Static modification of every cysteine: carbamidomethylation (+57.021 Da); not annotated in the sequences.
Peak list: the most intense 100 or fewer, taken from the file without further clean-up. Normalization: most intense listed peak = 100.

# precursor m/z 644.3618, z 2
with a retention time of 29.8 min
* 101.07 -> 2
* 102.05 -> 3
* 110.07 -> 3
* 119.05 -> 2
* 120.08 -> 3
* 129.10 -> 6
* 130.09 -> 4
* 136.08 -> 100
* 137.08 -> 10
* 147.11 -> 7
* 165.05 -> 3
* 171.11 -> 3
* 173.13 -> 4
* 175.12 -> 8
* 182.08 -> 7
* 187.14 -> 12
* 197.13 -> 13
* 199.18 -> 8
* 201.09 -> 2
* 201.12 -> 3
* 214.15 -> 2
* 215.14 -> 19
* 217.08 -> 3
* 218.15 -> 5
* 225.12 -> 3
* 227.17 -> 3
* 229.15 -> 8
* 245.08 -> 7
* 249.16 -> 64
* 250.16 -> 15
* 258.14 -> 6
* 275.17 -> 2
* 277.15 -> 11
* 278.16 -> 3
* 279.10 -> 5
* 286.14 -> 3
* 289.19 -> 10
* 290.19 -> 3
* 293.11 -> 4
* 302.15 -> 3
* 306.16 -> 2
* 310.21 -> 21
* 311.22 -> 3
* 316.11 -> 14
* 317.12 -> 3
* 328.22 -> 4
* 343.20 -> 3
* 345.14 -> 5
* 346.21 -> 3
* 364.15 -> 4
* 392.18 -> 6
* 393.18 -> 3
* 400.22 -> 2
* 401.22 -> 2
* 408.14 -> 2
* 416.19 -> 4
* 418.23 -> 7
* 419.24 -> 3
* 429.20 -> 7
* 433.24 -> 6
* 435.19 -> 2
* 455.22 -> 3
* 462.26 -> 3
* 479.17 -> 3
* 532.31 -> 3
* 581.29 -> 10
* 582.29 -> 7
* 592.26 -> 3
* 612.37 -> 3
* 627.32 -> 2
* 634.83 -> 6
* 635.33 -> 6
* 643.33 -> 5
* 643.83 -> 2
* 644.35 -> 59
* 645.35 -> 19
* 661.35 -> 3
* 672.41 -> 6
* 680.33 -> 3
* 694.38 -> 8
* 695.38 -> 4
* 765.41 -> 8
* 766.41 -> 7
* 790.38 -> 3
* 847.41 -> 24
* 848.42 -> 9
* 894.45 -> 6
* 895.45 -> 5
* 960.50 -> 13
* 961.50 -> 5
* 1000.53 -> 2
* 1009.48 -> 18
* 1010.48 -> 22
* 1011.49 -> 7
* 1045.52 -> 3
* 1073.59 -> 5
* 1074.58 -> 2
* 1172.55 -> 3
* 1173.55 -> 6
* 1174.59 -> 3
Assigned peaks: [(147.11, "y1"), (275.17, "y2"), (346.21, "y3"), (433.24, "y4"), (532.31, "y5"), (661.35, "y6"), (790.38, "y7"), (847.41, "y8"), (960.50, "y9"), (1073.59, "y10"), (215.14, "b2"), (328.22, "b3"), (129.10, "y1-18"), (130.09, "y1-17"), (258.14, "y2-17"), (197.13, "b2-18"), (310.21, "b3-18"), (187.14, "a2"), (316.11, "internal GEE"), (429.20, "internal IGEE"), (101.07, "imm. Q"), (102.05, "imm. E"), (311.22, "b3-18+i"), (317.12, "internal GEE+i"), (848.42, "y8+i"), (961.50, "y9+i"), (1074.58, "y10+i")]
Best match: ITIIGEEVSAQK
Estimated probability: 0.99
Backbone bonds with an ion: 10 of 11
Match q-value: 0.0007
Measured neutral mass: 1286.709 Da

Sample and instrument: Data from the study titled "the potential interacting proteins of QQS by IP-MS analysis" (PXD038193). Taxon: Arabidopsis thaliana. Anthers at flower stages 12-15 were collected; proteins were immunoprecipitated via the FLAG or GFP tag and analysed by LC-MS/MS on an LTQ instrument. Recorded for this sample: material: anthers; time: flower stage 12-15; genotype: QQS overexpression (35S:QQS-Flag); extract: anti-FLAG immunoprecipitation. Protease: trypsin. The mass spectrometer used was LTQ, with HCD as the fragmentation method.